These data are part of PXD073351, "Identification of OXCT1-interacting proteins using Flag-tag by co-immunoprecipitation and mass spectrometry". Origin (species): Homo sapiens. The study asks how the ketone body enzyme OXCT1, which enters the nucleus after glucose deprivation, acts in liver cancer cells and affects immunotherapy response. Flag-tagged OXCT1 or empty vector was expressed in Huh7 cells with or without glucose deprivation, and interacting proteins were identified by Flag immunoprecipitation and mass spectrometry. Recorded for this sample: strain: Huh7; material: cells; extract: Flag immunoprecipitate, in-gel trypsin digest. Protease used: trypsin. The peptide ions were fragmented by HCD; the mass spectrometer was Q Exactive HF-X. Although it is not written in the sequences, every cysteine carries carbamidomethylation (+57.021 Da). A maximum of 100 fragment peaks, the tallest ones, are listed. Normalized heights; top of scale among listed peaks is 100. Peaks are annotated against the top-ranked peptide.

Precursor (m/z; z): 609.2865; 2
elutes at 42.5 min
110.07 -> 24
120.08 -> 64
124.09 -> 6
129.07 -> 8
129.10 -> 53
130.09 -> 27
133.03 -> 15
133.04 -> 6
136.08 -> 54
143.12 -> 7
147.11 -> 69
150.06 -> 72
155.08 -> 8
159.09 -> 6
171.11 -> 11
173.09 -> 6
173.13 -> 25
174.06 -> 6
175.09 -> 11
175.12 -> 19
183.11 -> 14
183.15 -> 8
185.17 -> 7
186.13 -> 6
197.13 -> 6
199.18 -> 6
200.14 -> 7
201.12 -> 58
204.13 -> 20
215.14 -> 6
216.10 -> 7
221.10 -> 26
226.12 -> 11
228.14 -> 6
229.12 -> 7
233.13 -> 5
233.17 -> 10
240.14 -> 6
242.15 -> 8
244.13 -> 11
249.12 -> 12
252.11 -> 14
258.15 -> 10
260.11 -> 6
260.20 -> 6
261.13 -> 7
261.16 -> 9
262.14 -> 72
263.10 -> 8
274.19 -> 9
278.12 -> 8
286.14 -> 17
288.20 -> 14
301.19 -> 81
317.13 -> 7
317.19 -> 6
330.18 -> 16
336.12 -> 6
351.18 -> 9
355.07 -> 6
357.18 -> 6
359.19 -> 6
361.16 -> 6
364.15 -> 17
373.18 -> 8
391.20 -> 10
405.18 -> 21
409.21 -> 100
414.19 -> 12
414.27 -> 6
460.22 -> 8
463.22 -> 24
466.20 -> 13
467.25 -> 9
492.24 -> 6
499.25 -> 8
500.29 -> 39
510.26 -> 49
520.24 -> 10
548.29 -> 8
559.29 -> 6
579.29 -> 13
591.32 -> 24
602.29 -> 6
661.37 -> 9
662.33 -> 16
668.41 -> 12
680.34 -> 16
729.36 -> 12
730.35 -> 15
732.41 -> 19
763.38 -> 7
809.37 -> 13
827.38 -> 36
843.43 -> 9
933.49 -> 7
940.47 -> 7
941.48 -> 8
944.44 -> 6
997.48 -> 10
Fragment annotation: 150.06 y1, 827.38 b8, 221.10 y2, 110.07 H immonium, 405.18 b8-H2O(2+), 680.34 b7, 662.33 b7-H2O, 252.11 b3, 579.29 b6, 809.37 b8-H2O, 466.20 b5, 414.19 b8(2+), 997.48 b10, 391.20 y4, 351.18 b4, 499.25 b10(2+), 278.12 y3, 763.38 b8-CH4SO, 940.47 b9, 933.49 b10-CH4SO, 260.11 y3-H2O
ID: GGHVDLTM(ox)LGAM
ID confidence: confident, 99%
Modified residues: oxidation on M8
Chemical formula: C50H84N14O17S2
Precursor mass error: +0.3 ppm
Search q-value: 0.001
Protein: Succinyl-CoA:3-ketoacid coenzyme A transferase 1, mitochondrial (OXCT1, P55809)
Residues: 391-402
Protein's organism: Homo sapiens
Precursor neutral mass: 1216.558 Da
Peptide ends: one end was not made by the enzyme
Order taken from the database: G1-H3